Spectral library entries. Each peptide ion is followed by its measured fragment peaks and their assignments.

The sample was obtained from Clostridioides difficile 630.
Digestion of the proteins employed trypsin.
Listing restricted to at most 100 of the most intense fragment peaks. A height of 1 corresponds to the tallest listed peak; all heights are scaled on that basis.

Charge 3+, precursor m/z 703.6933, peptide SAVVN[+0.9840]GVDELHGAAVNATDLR
288.202 0.02 "y2"
651.314 0.01
667.337 0.02
689.358 0.08 "y6"
743.405 0.02
766.336 0.06
775.356 0.02
788.426 0.08 "y7"
837.383 0.03
859.462 0.12 "y8"
865.404 0.05
894.395 0.03
930.500 0.09 "y9"
949.465 0.03
965.430 0.05
987.519 0.47 "y10"
993.462 0.03
1046.491 0.04
1064.497 0.13
1124.579 0.42 "y11"
1163.555 0.04
1237.667 0.10 "y12"
1348.695 0.02 "y13-H2O"
1350.625 0.11
1366.752 0.03
1447.620 0.06
1465.635 0.32
1481.733 0.05 "y14"
1495.648 0.02
1503.653 0.03
1555.715 0.02
1564.732 0.16
1580.802 0.03 "y15"
1637.826 0.27 "y16"
1734.837 0.16 "y17-H2O"
1752.852 1.00 "y17"
1773.756 0.02
1833.909 0.23 "y18-H2O"
1851.920 0.66 "y18"
1878.815 0.05
1937.845 0.03
1945.863 0.04
1950.985 0.14 "y19"
2126.013 0.02
2343.747 0.03
2840.242 0.02
3030.864 0.06
3264.755 0.03
3360.034 0.06
4179.109 0.05
4735.779 0.06
Match confidence: fairly high
Alternative assignments: SAVVNGVDELHGAAVNATDLR at M+1 (very low)

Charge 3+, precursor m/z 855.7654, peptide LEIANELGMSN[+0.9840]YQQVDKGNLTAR
524.271 0.02 "b5-NH3"
539.247 0.02
590.298 0.01
631.353 0.08 "y6"
653.315 0.07 "b6-NH3"
759.448 0.37 "y7"
874.477 0.08 "y8"
944.465 0.06
1101.610 0.08 "y10"
1392.723 1.00 "y12"
1507.750 0.13 "y13"
1557.740 0.03
1594.784 0.34 "y14"
1619.861 0.05
1697.022 0.08
1725.828 0.07 "y15"
1743.857 0.05
1764.893 0.12
1782.851 0.35 "y16"
1877.987 0.07
1893.951 0.05
1895.934 0.31 "y17"
1946.021 0.09
2139.011 0.19 "y19"
2210.059 0.19 "y20"
2323.137 0.27 "y21"
2374.162 0.22
2400.100 0.37
2659.497 0.10
3141.198 0.06
4290.171 0.13
4404.241 0.10
4645.154 0.11
4890.218 0.15
Match confidence: high

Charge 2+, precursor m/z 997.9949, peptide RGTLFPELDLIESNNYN
547.335 0.03 "a5"
575.330 0.07 "b5"
590.221 0.03
591.215 0.02
681.379 0.01 "int PELDLI"
723.379 0.02
767.399 0.03
773.433 0.02 "a7"
801.426 0.10 "b7"
861.480 0.03
914.507 0.06 "b8"
1011.519 0.04 "b9-H2O"
1029.535 0.51 "b9"
1063.573 0.04
1114.605 0.04
1142.619 0.34 "b10"
1158.570 0.20
1227.704 0.39 "a11"
1237.702 0.04 "b11-H2O"
1255.701 1.00 "b11"
1258.630 0.08
1356.750 0.08 "a12"
1366.731 0.05 "b12-H2O"
1372.704 0.06
1384.743 0.58 "b12"
1453.753 0.07
1585.824 0.09 "b14"
1765.885 0.02
1877.966 0.02
2148.792 0.03
2294.860 0.04
2977.586 0.06
3030.211 0.05
Match confidence: high